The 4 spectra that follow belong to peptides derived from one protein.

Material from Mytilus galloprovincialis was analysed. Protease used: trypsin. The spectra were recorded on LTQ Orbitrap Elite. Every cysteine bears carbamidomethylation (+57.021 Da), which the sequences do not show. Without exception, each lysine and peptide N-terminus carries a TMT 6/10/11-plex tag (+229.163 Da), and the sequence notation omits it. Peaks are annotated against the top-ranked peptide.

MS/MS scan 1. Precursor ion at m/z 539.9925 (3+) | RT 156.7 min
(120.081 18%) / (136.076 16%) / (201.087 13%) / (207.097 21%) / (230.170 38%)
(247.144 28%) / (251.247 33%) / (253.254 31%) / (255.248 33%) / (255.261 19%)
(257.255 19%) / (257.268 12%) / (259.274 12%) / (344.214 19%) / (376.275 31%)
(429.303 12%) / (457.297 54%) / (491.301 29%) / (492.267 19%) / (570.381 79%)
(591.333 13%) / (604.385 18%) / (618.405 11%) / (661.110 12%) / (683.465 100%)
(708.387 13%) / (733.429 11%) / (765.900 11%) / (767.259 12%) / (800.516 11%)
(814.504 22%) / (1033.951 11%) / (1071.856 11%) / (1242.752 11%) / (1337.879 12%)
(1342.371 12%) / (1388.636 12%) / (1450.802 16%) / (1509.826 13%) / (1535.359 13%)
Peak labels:
* 201.087 = internal-AE
* 230.170 = intact tag
* 344.214 = b1
* 376.275 = y1
* 429.303 = a2
* 457.297 = b2
* 491.301 = y2
* 570.381 = b3
* 604.385 = y3
* 683.465 = b4
* 733.429 = y4
* 814.504 = b5
Best hit: NLLLMAEIDK [confident]

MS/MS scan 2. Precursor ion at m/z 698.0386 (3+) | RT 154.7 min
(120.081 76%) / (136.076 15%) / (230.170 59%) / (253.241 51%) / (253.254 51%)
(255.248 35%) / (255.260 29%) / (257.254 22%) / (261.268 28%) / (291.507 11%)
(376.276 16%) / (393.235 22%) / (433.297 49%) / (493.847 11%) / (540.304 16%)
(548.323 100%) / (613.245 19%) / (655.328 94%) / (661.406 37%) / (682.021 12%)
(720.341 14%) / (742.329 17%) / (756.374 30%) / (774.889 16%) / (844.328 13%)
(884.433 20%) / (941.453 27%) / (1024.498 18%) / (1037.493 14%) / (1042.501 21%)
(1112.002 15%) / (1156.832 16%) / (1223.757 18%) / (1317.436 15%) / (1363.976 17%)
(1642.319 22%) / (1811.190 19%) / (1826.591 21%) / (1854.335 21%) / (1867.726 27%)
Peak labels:
* 120.081 = immonium F
* 136.076 = immonium Y
* 230.170 = intact tag
* 376.276 = y1
* 393.235 = b1
* 433.297 = y2
* 540.304 = b2
* 548.323 = y3
* 655.328 = b3
* 661.406 = y4
* 756.374 = b4
* 884.433 = b5
* 941.453 = b6
* 1024.498 = b7-H2O
* 1042.501 = b7
Best hit: YFDTQGTFEIIDGK [confident]

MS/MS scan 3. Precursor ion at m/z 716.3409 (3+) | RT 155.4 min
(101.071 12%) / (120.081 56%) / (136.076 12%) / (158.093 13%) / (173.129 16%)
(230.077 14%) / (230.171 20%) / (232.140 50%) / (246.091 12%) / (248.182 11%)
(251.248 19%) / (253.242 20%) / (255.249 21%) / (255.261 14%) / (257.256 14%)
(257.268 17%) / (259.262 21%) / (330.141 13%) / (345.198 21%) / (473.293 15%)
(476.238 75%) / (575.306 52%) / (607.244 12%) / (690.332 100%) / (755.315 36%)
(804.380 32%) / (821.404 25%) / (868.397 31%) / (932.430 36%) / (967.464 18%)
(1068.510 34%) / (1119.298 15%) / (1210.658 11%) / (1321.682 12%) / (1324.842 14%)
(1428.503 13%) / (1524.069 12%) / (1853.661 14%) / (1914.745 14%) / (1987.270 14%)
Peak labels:
* 101.071 = immonium Q
* 120.081 = immonium F
* 136.076 = immonium Y
* 158.093 = y1-NH3
* 230.077 = internal-DN
* 230.171 = intact tag
* 232.140 = y2
* 246.091 = internal-MN
* 330.141 = y3-NH3
* 345.198 = b1
* 476.238 = b2
* 575.306 = b3
* 607.244 = y5-NH3
* 690.332 = b4
* 755.315 = y6
* 804.380 = b5
* 868.397 = y7
* 932.430 = b6
* 967.464 = y8
* 1068.510 = y9
Best hit: DMVDNQFTVIMNYDGR [confident]

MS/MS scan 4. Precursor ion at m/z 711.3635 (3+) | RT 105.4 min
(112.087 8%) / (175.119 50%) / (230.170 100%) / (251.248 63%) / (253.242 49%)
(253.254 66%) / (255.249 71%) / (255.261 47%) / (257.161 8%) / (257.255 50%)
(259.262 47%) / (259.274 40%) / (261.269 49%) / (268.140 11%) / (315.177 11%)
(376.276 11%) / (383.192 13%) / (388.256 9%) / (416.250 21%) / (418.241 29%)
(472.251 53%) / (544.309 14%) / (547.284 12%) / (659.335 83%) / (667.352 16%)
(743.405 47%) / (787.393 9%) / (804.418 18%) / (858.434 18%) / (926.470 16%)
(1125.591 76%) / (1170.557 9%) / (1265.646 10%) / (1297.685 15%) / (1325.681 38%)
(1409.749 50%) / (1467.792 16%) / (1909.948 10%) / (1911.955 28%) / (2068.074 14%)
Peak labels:
* 112.087 = immonium R-NH3
* 175.119 = y1
* 230.170 = intact tag
* 257.161 = y2-NH3
* 383.192 = internal-PGLD
* 388.256 = a1
* 416.250 = b1
* 418.241 = y4
* 472.251 = b5++
* 544.309 = b2
* 547.284 = y5
* 659.335 = b3
* 743.405 = y7-CH4SO
* 787.393 = b4
* 858.434 = y8-CH4SO
* 926.470 = b5-NH3
* 1125.591 = y11-CH4SO
* 1297.685 = a9
* 1325.681 = b9
* 1409.749 = y13-CH4SO
Best hit: WQDQRPGLDM(+15.99)IEGSVR [confident]

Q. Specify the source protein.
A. VWFD domain-containing protein (MGAL_10B075027, A0A8B6DL53).